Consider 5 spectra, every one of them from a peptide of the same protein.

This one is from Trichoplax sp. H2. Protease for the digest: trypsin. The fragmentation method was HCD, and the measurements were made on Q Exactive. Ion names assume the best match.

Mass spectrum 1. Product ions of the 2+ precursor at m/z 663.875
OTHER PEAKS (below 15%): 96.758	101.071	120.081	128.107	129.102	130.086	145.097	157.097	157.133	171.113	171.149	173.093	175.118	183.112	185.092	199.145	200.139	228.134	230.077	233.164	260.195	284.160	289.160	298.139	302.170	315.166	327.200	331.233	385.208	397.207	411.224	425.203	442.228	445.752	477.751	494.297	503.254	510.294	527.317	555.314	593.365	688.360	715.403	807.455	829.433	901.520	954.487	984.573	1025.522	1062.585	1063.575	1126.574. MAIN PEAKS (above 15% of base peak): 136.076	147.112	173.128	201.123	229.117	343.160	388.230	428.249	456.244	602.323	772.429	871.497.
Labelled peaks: 129.102 = int(VG-CO) | 157.097 = int(VG) | 171.113 = int(GI) | 175.118 = y1 | 200.139 = int(NL-CO) | 201.123 = a2 | 228.134 = int(NL) | 229.117 = b2 | 230.077 = int(DN) | 289.160 = y2 | 315.166 = a3 | 327.200 = int(NLV) | 343.160 = b3 | 385.208 = int(GIVD) | 388.230 = y3 | 428.249 = a4 | 442.228 = int(DNLV) | 456.244 = b4 | 503.254 = y4 | 527.317 = a5 | 555.314 = b5 | 602.323 = y5 | 715.403 = y6 | 772.429 = y7 | 807.455 = b8-NH3 | 871.497 = y8 | 984.573 = y9
First choice: LDNLVGIVDVNR
Confidence: 99%
Probable second peptide in the scan: TVTAM[Oxidation]DVVYALK (2+), giving 147.112 = y1 | 260.195 = y2 | 302.170 = b3 | 331.233 = y3 | 494.297 = y4 | 593.365 = y5 | 954.487 = y8 | 1126.574 = y10

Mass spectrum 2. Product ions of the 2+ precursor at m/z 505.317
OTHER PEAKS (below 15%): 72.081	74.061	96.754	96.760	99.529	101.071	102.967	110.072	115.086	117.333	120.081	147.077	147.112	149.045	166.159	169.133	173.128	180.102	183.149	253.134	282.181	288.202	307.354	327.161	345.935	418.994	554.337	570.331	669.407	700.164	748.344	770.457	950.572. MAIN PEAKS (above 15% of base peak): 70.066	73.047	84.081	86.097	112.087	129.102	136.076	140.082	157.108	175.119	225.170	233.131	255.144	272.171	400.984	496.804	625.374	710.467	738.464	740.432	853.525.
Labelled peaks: 70.066 = P immonium | 72.081 = V immonium | 86.097 = L/I immonium | 112.087 = R-NH3 immonium | 157.108 = y1-H2O | 175.119 = y1 | 255.144 = y2-NH3 | 272.171 = y2 | 282.181 = int(AIP) | 496.804 = precursor-NH3^2+ | 554.337 = b5 | 570.331 = y5 | 625.374 = b6 | 669.407 = y6 | 710.467 = a7 | 738.464 = b7 | 740.432 = y7 | 853.525 = y8
First choice: RLAVNAIPR
Confidence: 99%

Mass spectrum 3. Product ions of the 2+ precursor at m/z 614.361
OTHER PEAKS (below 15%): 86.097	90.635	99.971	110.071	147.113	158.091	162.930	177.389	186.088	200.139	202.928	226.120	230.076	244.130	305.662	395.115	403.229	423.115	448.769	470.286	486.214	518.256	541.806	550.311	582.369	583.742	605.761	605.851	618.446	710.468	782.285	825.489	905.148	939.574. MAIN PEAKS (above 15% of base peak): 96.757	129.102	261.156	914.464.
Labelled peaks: 86.097 = L/I immonium | 129.102 = y1-H2O | 147.113 = y1 | 244.130 = y2-NH3 | 261.156 = y2 | 403.229 = y4 | 448.769 = b8^2+ | 518.256 = y5 | 582.369 = b5 | 605.851 = precursor-NH3^2+ | 710.468 = b6 | 825.489 = b7
First choice: RIQALKDAANK
Confidence: 99%

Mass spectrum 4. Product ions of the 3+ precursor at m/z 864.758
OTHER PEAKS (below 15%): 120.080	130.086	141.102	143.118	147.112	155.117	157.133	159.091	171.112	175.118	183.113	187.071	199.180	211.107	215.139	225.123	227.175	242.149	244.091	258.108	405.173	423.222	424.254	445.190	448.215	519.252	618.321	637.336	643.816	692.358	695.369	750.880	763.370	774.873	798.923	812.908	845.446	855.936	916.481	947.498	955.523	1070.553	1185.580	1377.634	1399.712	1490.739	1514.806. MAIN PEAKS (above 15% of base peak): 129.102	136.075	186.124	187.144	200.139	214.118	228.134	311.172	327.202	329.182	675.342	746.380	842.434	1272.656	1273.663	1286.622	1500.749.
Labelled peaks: 136.075 = Y immonium | 175.118 = y1 | 199.180 = a2 | 227.175 = b2 | 228.134 = int(GGL) | 242.149 = int(AVA) | 244.091 = int(EGG) | 258.108 = int(GEA) | 327.202 = int(VAGV) | 423.222 = y9^2+ | 445.190 = int(TVED) | 448.215 = y4 | 519.252 = y5 | 618.321 = y6 | 675.342 = y7 | 746.380 = y8 | 845.446 = y9 | 916.481 = y10 | 1272.656 = y14 | 1377.634 = b12
First choice: IITVEDHYYEGGLGEAVAGVASGER
Confidence: 99%

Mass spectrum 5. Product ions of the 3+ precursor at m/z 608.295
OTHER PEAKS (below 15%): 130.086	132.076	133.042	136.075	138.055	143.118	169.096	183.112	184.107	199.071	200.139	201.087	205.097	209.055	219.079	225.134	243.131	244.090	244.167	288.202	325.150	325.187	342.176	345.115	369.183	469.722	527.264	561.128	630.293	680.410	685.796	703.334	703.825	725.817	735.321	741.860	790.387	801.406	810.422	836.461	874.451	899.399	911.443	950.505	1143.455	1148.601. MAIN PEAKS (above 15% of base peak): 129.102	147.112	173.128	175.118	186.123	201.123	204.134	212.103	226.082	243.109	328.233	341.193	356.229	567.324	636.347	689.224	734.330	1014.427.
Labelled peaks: 129.102 = y1-H2O | 130.086 = y1-NH3 | 147.112 = y1 | 169.096 = b2-NH3 | 186.123 = b2 | 204.134 = y2 | 225.134 = b3-H2O | 325.187 = int(IPN) | 328.233 = a4 | 341.193 = y3 | 356.229 = b4 | 567.324 = b6 | 680.410 = b7 | 685.796 = y11^2+ | 725.817 = y12-NH3^2+ | 734.330 = y12^2+ | 899.399 = y7 | 1014.427 = y8
First choice: GKGIPNIEDEENWHGK
Confidence: 99%

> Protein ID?
Transketolase (TRIADDRAFT_37809, B3S0U4, Trichoplax adhaerens).

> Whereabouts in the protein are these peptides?
RIQALKDAANK (12-22), LDNLVGIVDVNR (176-187), GKGIPNIEDEENWHGK (249-264), IITVEDHYYEGGLGEAVAGVASGER (559-583), RLAVNAIPR (589-597).

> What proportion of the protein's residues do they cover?
The protein has 624 residues and they cover 73 of them (12%).